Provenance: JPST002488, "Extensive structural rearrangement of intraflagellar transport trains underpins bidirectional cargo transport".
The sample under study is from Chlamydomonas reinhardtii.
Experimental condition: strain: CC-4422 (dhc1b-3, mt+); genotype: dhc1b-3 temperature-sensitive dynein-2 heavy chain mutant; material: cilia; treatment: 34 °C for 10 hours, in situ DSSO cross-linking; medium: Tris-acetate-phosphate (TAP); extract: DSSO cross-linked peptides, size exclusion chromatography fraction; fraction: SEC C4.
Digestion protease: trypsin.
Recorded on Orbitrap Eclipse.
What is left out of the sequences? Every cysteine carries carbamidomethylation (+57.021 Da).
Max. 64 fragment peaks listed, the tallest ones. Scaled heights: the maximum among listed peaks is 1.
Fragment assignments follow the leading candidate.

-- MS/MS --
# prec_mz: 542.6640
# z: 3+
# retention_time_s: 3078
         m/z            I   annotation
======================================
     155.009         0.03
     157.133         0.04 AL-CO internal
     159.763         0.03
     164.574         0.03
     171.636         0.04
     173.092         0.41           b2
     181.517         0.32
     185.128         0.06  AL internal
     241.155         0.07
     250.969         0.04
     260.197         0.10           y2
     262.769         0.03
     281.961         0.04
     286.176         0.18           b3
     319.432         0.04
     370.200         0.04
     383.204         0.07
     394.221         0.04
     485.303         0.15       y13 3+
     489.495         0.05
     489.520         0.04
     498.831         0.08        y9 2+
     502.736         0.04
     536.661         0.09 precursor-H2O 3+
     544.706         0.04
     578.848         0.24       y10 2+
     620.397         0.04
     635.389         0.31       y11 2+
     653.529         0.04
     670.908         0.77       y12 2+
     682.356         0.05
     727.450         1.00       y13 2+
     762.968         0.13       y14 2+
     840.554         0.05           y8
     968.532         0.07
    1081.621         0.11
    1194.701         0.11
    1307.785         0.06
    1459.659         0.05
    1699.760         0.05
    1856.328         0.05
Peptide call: TALALCRPLGTVLLK
Match probability: 99%
Alternatives: none
PTMs: only the fixed ones; Theoretical neutral mass: 1624.9698 Da; Explained intensity: 69%; Cleavages seen: 8 of 14; Protein's organism: Chlamydomonas reinhardtii; Precursor neutral mass: 1624.970 Da; Stretches of unproven order: P8-L13, L14-K15